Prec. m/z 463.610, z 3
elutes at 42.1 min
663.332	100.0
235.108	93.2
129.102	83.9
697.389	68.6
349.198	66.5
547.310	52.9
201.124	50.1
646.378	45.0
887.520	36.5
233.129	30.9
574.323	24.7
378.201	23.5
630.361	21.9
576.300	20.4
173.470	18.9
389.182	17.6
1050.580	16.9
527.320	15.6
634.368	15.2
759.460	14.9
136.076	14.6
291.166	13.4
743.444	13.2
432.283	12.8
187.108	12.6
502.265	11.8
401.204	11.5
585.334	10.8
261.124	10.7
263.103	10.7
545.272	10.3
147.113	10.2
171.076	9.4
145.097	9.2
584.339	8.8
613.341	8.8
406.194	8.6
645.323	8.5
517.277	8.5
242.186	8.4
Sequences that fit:
  LKPYGALVDK[+58.0055]VK - 70%
Annotation:
| m/z | ion |
|---|---|
| 147.11 | y(1) |
| 432.28 | y(3) |
| 547.31 | y(4) |
| 646.38 | y(5) |
| 759.46 | y(6) |
| 887.52 | y(8) |
| 1050.58 | y(9) |
| 574.32 | y(10)^2 |
| 242.19 | b(2) |
| 630.36 | b(6) |
| 743.44 | b(7) |
| 129.10 | y(1)-H2O |
| 517.28 | y(9)-NH3^2 |
| 613.34 | b(6)-NH3 |
| 389.18 | internal PYGA |
| 401.20 | internal VDK[+58.0055] |
| 502.27 | internal PYGAL |
| 136.08 | Y immonium |

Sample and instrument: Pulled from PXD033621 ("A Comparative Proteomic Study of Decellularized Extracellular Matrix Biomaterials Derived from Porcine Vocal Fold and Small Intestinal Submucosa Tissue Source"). Source species: Sus scrofa. Sample conditions: material: small intestinal submucosa; treatment: decellularized (commercial). Protein digestion was performed with trypsin. Source instrument: Orbitrap Fusion.